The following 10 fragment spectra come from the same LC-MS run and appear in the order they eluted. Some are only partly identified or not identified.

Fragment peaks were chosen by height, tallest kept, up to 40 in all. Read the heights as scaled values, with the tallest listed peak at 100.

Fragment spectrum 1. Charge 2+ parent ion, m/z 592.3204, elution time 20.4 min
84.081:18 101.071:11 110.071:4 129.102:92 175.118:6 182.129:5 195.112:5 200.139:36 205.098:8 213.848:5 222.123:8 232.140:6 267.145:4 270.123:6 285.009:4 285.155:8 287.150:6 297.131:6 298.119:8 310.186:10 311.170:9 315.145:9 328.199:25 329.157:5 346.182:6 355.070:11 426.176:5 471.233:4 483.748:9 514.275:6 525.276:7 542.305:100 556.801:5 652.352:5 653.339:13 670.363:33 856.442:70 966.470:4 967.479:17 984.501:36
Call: AKQWQPVNGR (0.75)
Peaks accounted for:
| m/z | ion |
|---|---|
| 84.081 | imm. K-NH3 |
| 101.071 | imm. Q |
| 175.118 | y1 |
| 182.129 | b2-H2O |
| 200.139 | b2 |
| 232.140 | y2 |
| 287.150 | internal-QW-CO |
| 310.186 | b3-H2O |
| 311.170 | b3-NH3 |
| 315.145 | internal-QW |
| 328.199 | b3 |
| 329.157 | y3-NH3 |
| 346.182 | y3 |
| 514.275 | b4 |
| 525.276 | y5-NH3 |
| 542.305 | y5 |
| 556.801 | y9^2 |
| 653.339 | y6-NH3 |
| 670.363 | y6 |
| 856.442 | y7 |
| 967.479 | y8-NH3 |
| 984.501 | y8 |

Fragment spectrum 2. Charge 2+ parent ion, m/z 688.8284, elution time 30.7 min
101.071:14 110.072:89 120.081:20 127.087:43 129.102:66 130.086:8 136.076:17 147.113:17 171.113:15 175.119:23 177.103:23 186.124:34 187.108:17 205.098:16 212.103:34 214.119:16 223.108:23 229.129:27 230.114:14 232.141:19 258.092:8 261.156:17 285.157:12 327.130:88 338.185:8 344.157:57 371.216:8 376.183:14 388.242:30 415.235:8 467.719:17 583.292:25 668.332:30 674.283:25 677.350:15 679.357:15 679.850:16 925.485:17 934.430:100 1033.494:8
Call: GK(carb)DVPC(cam)STIDNK (0.85)
Bonds covered: 7 of 11
Source protein: Uncharacterized protein (DPMN_118122, A0A9D4JN80)
Position in protein: 587-598
Stretches of unproven order: G1-K2, P5-C6, S7-I9
Peaks accounted for:
| m/z | ion |
|---|---|
| 129.102 | y1-H2O |
| 130.086 | y1-NH3 |
| 147.113 | y1 |
| 212.103 | b2-NH3 |
| 229.129 | b2 |
| 261.156 | y2 |
| 327.130 | b3-NH3 |
| 344.157 | b3 |
| 376.183 | y3 |
| 467.719 | y8^2 |
| 674.283 | internal-PC(cam)STID |
| 677.350 | y6 |
| 934.430 | y8 |
| 1033.494 | y9 |

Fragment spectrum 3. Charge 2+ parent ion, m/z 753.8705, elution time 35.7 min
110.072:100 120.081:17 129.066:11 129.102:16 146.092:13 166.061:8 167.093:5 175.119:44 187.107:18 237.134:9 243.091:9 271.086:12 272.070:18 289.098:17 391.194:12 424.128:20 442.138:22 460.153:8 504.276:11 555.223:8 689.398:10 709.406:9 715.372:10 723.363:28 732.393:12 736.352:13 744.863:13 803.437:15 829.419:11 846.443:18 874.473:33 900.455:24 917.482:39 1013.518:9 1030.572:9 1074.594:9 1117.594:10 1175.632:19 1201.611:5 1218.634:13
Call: QC(cam)TSIANGK(carb)ITDR (0.85)
Bonds covered: 9 of 12
Stretches of unproven order: Q1-C2, G8-K9, T11-D12
Peaks accounted for:
| m/z | ion |
|---|---|
| 175.119 | y1 |
| 271.086 | b2-H2O |
| 272.070 | b2-NH3 |
| 289.098 | b2 |
| 391.194 | y3 |
| 460.153 | b4-NH3 |
| 504.276 | y4 |
| 715.372 | y6-NH3 |
| 732.393 | y6 |
| 744.863 | precursor-H2O^2 |
| 829.419 | y7-NH3 |
| 846.443 | y7 |
| 900.455 | y8-NH3 |
| 917.482 | y8 |
| 1030.572 | y9 |
| 1117.594 | y10 |
| 1201.611 | y11-NH3 |
| 1218.634 | y11 |

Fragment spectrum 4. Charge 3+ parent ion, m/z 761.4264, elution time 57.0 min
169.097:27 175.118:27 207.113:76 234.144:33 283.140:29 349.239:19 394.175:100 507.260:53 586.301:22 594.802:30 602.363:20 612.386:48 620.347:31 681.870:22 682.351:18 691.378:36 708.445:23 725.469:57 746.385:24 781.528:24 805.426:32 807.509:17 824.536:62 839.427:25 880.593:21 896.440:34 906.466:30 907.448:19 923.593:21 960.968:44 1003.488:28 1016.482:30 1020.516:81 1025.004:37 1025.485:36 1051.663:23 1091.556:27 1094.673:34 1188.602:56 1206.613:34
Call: KNVK(carb)VIVVGNPANTNALIC(cam)SK (0.80); alternatively K(carb)NVKVIVVGNPANTNALIC(cam)SK (0.10)
Positional isomers that this scan does not fully resolve.
Peaks accounted for under the best match:
| m/z | ion |
|---|---|
| 169.097 | internal-PA |
| 234.144 | y2 |
| 283.140 | internal-NPA |
| 394.175 | y3 |
| 507.260 | y4 |
| 586.301 | y11-NH3^2 |
| 594.802 | y11^2 |
| 612.386 | b5 |
| 620.347 | y5 |
| 691.378 | y6 |
| 708.445 | b6-NH3 |
| 725.469 | b6 |
| 805.426 | y7 |
| 807.509 | b7-NH3 |
| 824.536 | b7 |
| 906.466 | y8 |
| 923.593 | b8 |
| 1003.488 | y9-NH3 |
| 1020.516 | y9 |
| 1091.556 | y10 |
| 1094.673 | b10 |
| 1188.602 | y11 |

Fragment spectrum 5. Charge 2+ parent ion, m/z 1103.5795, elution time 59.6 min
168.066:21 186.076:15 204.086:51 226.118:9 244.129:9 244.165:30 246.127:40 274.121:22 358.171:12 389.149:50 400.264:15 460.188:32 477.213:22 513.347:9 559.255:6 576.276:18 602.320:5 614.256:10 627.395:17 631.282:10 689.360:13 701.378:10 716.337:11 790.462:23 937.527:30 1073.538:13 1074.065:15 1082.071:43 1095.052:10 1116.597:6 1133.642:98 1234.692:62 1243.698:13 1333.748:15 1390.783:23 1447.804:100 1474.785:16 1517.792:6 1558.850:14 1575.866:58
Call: unidentified

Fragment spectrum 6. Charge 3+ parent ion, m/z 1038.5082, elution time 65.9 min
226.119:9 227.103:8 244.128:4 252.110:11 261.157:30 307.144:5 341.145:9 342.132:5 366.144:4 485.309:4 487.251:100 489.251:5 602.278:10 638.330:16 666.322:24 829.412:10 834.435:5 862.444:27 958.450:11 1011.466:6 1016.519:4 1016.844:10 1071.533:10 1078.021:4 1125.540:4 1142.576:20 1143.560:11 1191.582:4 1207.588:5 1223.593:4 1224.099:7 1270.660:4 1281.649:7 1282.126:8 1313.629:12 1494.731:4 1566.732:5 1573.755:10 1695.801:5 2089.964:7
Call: VDSINHPVPTFGTEAEM(ox)KALENIDPENK isolated at M+2 (0.90)
Bonds covered: 11 of 27
Source protein: Arginine kinase (DPMN_045310, A0A9D4I1A3)
Position in protein: 497-524
Stretches of unproven order: V1-H6, P7-V8, P9-E14, A15-M17, N22-I23, P25-E26, N27-K28
Peaks accounted for:
| m/z | ion |
|---|---|
| 227.103 | internal-PE |
| 244.128 | y4^2 |
| 252.110 | internal-NH |
| 261.157 | y2 |
| 341.145 | internal-PEN |
| 342.132 | internal-DPE |
| 487.251 | y4 |
| 602.278 | y5 |
| 638.330 | a6 |
| 666.322 | b6 |
| 829.412 | y7 |
| 862.444 | b8 |
| 958.450 | y8 |
| 1071.533 | y9 |
| 1125.540 | y20^2 |
| 1142.576 | y10 |
| 1223.593 | y22^2 |
| 1224.099 | y22^2+i |
| 1270.660 | y11 |
| 1494.731 | b14 |

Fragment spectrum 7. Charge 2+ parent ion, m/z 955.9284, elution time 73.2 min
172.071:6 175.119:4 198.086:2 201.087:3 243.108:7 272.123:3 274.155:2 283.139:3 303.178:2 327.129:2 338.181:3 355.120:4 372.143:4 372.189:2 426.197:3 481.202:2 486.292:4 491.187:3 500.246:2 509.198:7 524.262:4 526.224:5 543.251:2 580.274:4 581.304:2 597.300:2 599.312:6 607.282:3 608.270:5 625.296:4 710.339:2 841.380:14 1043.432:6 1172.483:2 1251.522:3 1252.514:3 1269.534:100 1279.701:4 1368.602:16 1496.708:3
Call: GNAEK(carb)VPESDMWWYR (0.90)
Bonds covered: 11 of 14
Source protein: Alpha-2-macroglobulin (DPMN_107739, A0A9D4K7I7)
Position in protein: 1330-1344
Stretches of unproven order: G1-N2, E4-K5, S9-D10
Peaks accounted for:
| m/z | ion |
|---|---|
| 172.071 | b2 |
| 175.119 | y1 |
| 201.087 | internal-AE |
| 243.108 | b3 |
| 338.181 | y2 |
| 372.189 | internal-AEK(carb) |
| 426.197 | b8-NH3^2 |
| 524.262 | y3 |
| 526.224 | b5-NH3 |
| 543.251 | b5 |
| 625.296 | b6-NH3 |
| 710.339 | y4 |
| 841.380 | y5 |
| 1043.432 | y7 |
| 1172.483 | y8 |
| 1251.522 | y9-H2O |
| 1252.514 | y9-NH3 |
| 1269.534 | y9 |
| 1368.602 | y10 |

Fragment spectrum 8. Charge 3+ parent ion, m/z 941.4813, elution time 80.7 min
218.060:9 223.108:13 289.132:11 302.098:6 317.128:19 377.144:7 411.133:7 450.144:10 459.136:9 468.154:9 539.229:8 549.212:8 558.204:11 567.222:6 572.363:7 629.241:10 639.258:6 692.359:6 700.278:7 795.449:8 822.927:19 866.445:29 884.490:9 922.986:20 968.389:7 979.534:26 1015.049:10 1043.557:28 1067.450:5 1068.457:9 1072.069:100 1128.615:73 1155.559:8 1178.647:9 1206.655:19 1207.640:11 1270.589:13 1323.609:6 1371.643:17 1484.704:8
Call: SYC(cam)GVLGGALLSPVSQSMATAAEGALRR (0.40)
Peaks accounted for:
| m/z | ion |
|---|---|
| 218.060 | internal-C(cam)G |
| 223.108 | a2 |
| 317.128 | internal-C(cam)GV |
| 411.133 | b3 |
| 450.144 | b4-H2O |
| 468.154 | b4 |
| 539.229 | a5 |
| 549.212 | b5-H2O |
| 567.222 | b5 |
| 572.363 | y5 |
| 822.927 | y16^2 |
| 866.445 | y17^2 |
| 922.986 | y18^2 |
| 979.534 | y19^2 |
| 1015.049 | y20^2 |
| 1043.557 | y21^2 |
| 1072.069 | y22^2 |
| 1128.615 | y23^2 |
| 1206.655 | y25^2 |

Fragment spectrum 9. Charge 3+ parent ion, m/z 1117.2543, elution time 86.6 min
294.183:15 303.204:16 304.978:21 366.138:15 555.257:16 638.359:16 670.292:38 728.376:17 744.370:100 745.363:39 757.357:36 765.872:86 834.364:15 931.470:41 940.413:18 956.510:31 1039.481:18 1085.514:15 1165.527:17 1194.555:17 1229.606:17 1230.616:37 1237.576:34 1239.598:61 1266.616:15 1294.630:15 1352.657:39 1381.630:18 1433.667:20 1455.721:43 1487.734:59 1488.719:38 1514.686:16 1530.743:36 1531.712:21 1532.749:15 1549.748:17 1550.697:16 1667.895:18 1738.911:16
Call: RWLLLC(cam)NPSLSDVIAEKIGEEWVTDLYK isolated at M+2 (0.60)
Peaks accounted for:
| m/z | ion |
|---|---|
| 728.376 | b12^2 |
| 956.510 | b7 |
| 1165.527 | y9-NH3 |
| 1239.598 | y10 |
| 1352.657 | y11 |
| 1455.721 | b12 |
| 1667.895 | b14 |
| 1738.911 | b15 |

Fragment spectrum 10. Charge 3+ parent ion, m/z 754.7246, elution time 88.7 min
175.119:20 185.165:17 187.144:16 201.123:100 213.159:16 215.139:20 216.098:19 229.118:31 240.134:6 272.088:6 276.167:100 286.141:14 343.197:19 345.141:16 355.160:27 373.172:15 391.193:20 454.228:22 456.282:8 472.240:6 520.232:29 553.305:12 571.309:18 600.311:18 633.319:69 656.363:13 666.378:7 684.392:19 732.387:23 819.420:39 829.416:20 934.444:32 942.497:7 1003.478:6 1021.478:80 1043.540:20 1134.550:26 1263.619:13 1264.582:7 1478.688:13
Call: DIGSVVIVSQEISDSVIEDTR isolated at M+1 (0.99)
Bonds covered: 17 of 20
Source protein: FAS1 domain-containing protein (DPMN_084567, A0A9D3YET0)
Position in protein: 266-286
Stretches of unproven order: D1-I2, S9-E11
Peaks accounted for:
| m/z | ion |
|---|---|
| 175.119 | y1 |
| 185.165 | internal-VI-CO |
| 201.123 | a2 |
| 213.159 | internal-VI |
| 216.098 | internal-SQ |
| 229.118 | b2 |
| 276.167 | y2 |
| 286.141 | b3 |
| 343.197 | internal-GSVV |
| 345.141 | internal-SQE |
| 355.160 | b4-H2O |
| 373.172 | b4 |
| 391.193 | y3 |
| 454.228 | b5-H2O |
| 472.240 | b5 |
| 520.232 | y4 |
| 571.309 | b6 |
| 633.319 | y5 |
| 666.378 | b7-H2O |
| 684.392 | b7 |
| 732.387 | y6 |
| 819.420 | y7 |
| 934.444 | y8 |
| 1003.478 | y9-H2O |
| 1021.478 | y9 |
| 1134.550 | y10 |
| 1478.688 | y13 |

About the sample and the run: The sample was prepared from Dreissena polymorpha. The sample was digested using trypsin. Acquisition instrument: Q Exactive HF.